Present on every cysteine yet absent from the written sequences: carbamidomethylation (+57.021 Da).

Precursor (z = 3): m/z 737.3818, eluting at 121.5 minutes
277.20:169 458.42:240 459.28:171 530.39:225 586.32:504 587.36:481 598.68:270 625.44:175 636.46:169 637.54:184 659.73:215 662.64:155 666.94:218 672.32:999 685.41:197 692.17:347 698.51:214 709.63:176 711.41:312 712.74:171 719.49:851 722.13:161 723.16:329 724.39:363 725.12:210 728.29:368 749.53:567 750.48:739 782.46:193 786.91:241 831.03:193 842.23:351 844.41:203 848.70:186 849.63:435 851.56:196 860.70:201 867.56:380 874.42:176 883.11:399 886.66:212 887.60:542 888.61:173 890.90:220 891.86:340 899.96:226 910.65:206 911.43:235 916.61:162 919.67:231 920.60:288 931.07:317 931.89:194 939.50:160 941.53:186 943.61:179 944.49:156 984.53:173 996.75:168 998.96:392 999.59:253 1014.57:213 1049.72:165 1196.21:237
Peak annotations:
- 728.29: y6
- 891.86: y7 +Y
- 672.32: y12++
- 722.13: y13++ +V
- 750.48: y14++ +G
- 711.41: b6
- 867.56: b8 +GV
Top hit: SYFEALGVPAGQVYPIAYEK[Label:13C(6)15N(2)] (tentative)

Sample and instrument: The sample analysed here came from Staphylococcus aureus subsp. aureus str. Newman. Enzyme: trypsin. Fragmentation was done with CID. Fragment masses are of low resolution, good to about 0.5 m/z.